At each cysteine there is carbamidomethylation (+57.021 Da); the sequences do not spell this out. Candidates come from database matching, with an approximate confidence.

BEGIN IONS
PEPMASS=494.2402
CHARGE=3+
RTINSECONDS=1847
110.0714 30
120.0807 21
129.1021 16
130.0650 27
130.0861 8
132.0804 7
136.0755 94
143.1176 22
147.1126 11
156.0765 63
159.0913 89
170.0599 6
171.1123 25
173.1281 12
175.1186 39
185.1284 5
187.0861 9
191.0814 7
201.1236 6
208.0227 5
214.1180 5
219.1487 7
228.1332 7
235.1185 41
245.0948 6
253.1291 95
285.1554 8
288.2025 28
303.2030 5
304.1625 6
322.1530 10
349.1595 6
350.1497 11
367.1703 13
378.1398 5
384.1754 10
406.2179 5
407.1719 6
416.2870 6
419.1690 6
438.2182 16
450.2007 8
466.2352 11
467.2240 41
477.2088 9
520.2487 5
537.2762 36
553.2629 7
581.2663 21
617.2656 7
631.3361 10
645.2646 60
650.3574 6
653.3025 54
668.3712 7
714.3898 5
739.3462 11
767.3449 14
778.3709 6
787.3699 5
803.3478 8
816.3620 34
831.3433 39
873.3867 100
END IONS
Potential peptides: {"M(ox)DRPEWIAVNPH": "99%"}
Modified residues: oxidation on M1
Formula: C65H97N19O19S
Mass error: +4.0 ppm
Intensity explained: 43%
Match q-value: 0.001
Observed mass: 1479.699 Da
Cleavage: one end was not made by the enzyme
Interpreted peaks:
156.08 → y1+
253.13 → y2+
367.17 → y3+
466.24 → y4+
537.28 → y5+
650.36 → y6+
419.17 → b3+
645.26 → b5+
831.34 → b6+
235.12 → y2-H2O+
349.16 → y3-H2O+
520.25 → y5-NH3+
581.27 → b5-CH4SO+
767.34 → b6-CH4SO+
407.17 → b6-H2O++
617.27 → a5+
803.35 → a6+
285.16 → internal-AVN
110.07 → imm. H
159.09 → imm. W

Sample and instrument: Peptides were generated by digestion with trypsin. Acquisition details: instrument Q Exactive, fragmentation HCD.